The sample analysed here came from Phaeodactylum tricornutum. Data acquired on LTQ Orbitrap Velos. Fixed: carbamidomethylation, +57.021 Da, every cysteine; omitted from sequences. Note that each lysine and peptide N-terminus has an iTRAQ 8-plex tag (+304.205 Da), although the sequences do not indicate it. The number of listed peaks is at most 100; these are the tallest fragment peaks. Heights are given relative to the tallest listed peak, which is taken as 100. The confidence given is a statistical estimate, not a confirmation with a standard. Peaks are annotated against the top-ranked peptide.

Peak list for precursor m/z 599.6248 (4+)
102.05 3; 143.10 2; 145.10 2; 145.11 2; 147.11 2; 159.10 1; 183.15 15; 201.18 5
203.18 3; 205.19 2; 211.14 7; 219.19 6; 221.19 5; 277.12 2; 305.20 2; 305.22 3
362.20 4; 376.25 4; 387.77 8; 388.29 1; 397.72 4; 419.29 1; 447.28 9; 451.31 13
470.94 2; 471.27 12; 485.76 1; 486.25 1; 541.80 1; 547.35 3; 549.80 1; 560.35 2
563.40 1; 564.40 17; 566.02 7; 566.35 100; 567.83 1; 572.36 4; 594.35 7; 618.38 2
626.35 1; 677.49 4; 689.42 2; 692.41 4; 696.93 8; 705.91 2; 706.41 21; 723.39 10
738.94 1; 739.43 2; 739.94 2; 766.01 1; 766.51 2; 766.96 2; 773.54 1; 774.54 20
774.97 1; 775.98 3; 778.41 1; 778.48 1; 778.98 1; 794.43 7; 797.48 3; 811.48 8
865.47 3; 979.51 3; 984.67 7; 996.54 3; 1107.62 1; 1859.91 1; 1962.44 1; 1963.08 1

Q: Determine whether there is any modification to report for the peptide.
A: None.

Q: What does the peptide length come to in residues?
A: Its length is 14 residues.

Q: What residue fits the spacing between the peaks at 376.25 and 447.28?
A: Measured gap 71.03 versus residue mass 71.04: a match to alanine (A).

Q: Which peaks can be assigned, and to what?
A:
102.05 E immonium
183.15 internal PL-CO
211.14 internal PL
277.12 internal FE
305.22 cleaved tag
376.25 b1
387.77 y4(2+)
419.29 a2
447.28 b2
451.31 y1
547.35 internal NK
564.40 y2
566.35 a3
594.35 b3
618.38 internal ANK
677.49 y3
689.42 internal AANK
706.41 b8(2+)
723.39 b4
766.01 y8(2+)
766.51 y8(2+)+i
774.54 y4
794.43 b5
811.48 b10(2+)
865.47 b6
979.51 b7
984.67 y6

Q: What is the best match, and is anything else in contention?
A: AAFEAANKPLPILK
P(correct): 0.99

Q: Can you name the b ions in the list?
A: b1, b2, b3, b4, b5, b6, b7, b8 and b10.

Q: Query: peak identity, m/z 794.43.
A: You are looking at b5 at m/z 794.43, which corresponds to the first 5 residues (AAFEA), charge 1+.